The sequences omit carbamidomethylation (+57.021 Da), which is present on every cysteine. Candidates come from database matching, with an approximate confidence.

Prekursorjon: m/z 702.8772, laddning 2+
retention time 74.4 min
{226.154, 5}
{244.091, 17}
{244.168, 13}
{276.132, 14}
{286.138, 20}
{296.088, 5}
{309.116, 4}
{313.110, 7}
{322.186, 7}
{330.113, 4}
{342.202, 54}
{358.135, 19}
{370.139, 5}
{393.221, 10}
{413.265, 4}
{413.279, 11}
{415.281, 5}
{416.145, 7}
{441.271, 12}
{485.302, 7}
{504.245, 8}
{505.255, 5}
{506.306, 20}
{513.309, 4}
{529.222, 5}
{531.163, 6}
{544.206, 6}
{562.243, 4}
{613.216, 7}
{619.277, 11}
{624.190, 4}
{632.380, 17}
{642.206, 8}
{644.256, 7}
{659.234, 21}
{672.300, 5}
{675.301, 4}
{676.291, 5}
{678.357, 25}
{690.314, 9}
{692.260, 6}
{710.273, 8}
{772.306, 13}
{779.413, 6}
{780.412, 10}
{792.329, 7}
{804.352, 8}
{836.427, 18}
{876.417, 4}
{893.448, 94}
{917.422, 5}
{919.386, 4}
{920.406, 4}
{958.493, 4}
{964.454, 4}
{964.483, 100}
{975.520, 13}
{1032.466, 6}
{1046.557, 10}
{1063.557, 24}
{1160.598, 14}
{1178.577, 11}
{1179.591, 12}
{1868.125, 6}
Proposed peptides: {"ILDVAGGTGDIAFR": 0.99}
Formula: C62H101N17O20
Theoretical neutral mass: 1403.7409 Da
Explained intensity: 52%
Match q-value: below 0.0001
Species: Schizosaccharomyces pombe
Observed mass: 1403.740 Da
Order not fixed by the main ion series: G9-D10, F13-R14
Assigned peaks:
{226.154, 5} (unknown)
{244.091, 17} (unknown)
{244.168, 13} (unknown)
{276.132, 14} (unknown)
{286.138, 20} (int. DVA)
{296.088, 5} (unknown)
{309.116, 4} (unknown)
{313.110, 7} (unknown)
{322.186, 7} (y2)
{330.113, 4} (unknown)
{342.202, 54} (b3)
{358.135, 19} (unknown)
{370.139, 5} (unknown)
{393.221, 10} (y3)
{413.265, 4} (unknown)
{413.279, 11} (a4)
{415.281, 5} (unknown)
{416.145, 7} (unknown)
{441.271, 12} (b4)
{485.302, 7} (unknown)
{504.245, 8} (unknown)
{505.255, 5} (unknown)
{506.306, 20} (y4)
{513.309, 4} (unknown)
{529.222, 5} (unknown)
{531.163, 6} (unknown)
{544.206, 6} (unknown)
{562.243, 4} (unknown)
{613.216, 7} (unknown)
{619.277, 11} (unknown)
{624.190, 4} (unknown)
{632.380, 17} (unknown)
{642.206, 8} (unknown)
{644.256, 7} (unknown)
{659.234, 21} (unknown)
{672.300, 5} (unknown)
{675.301, 4} (unknown)
{676.291, 5} (unknown)
{678.357, 25} (y6)
{690.314, 9} (unknown)
{692.260, 6} (unknown)
{710.273, 8} (unknown)
{772.306, 13} (unknown)
{779.413, 6} (y7)
{780.412, 10} (unknown)
{792.329, 7} (unknown)
{804.352, 8} (unknown)
{836.427, 18} (y8)
{876.417, 4} (y9-NH3)
{893.448, 94} (y9)
{917.422, 5} (unknown)
{919.386, 4} (unknown)
{920.406, 4} (unknown)
{958.493, 4} (unknown)
{964.454, 4} (unknown)
{964.483, 100} (y10)
{975.520, 13} (unknown)
{1032.466, 6} (unknown)
{1046.557, 10} (unknown)
{1063.557, 24} (y11)
{1160.598, 14} (unknown)
{1178.577, 11} (y12)
{1179.591, 12} (unknown)
{1868.125, 6} (unknown)

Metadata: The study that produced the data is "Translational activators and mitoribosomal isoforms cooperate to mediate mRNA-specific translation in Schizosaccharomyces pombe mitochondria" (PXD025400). This sample is of Schizosaccharomyces pombe 927 origin. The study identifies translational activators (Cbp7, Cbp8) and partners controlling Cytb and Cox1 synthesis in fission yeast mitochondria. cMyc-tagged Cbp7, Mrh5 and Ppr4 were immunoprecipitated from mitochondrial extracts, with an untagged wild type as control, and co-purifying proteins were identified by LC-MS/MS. Experimental condition: material: mitochondria; extract: anti-cMyc immunoprecipitate. Proteolytic enzyme: trypsin. Acquired on timsTOF Pro.